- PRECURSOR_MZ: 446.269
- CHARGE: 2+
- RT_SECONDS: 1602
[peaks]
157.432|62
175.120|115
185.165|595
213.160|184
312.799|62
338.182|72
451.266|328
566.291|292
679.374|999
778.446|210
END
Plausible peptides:
- LVLDLYR (confidence 99%)
Explained intensity: 96% | Bonds covered: 6 of 6 | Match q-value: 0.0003 | Protein: Phosphoenolpyruvate carboxykinase (CPZ25_016515, A0A4V1GMD0) | Residues: 149-155 | Protein's organism: Eubacterium maltosivorans | Residues whose order the peaks leave open: none
Assigned peaks:
| m/z | ion |
|---|---|
| 679.37 | y5 |
| 185.17 | a2 |
| 451.27 | y3 |
| 566.29 | y4 |
| 778.45 | y6 |
| 213.16 | b2 |
| 175.12 | y1 |
| 338.18 | y2 |

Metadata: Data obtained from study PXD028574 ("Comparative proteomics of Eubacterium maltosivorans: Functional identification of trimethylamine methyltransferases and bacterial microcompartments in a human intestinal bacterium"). Sampled organism(s): Eubacterium maltosivorans. Sample conditions: material: cells; medium: basal medium with 2.5 g/L peptone and 2.5 g/L yeast extract; treatment: carnitine; dose: 20 mM; time: late exponential phase. Proteins were proteolysed with trypsin. Instrument: Orbitrap Exploris 480 (fragmentation by HCD).